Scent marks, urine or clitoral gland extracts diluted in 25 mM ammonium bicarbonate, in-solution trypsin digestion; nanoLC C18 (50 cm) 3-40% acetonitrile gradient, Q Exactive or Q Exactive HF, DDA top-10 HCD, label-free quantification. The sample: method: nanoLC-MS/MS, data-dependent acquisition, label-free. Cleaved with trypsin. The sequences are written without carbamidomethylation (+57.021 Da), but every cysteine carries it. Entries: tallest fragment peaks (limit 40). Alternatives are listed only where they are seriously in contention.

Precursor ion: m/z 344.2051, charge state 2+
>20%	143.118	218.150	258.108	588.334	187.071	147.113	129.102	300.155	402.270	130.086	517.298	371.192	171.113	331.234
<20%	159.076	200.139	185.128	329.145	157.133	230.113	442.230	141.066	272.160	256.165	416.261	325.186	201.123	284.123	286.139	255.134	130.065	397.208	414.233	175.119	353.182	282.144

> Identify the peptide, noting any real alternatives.
- VADALAK, 99%

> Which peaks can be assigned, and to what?
m/z 147.113: y1
m/z 218.150: y2
m/z 331.234: y3
m/z 402.270: y4
m/z 517.298: y5
m/z 588.334: y6
m/z 171.113: b2
m/z 286.139: b3
m/z 129.102: y1-H2O
m/z 130.086: y1-NH3
m/z 200.139: y2-H2O
m/z 201.123: y2-NH3
m/z 143.118: a2
m/z 157.133: int AL-CO
m/z 159.076: int AD-CO
m/z 185.128: int AL
m/z 187.071: int AD
m/z 256.165: int ALA
m/z 258.108: int ADA
m/z 300.155: int DAL
m/z 371.192: int ADAL

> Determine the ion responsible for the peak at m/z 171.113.
The signal at m/z 171.113 is annotated b2: the first 2 residues (VA), charge 1+.

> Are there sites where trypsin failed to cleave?
None were missed.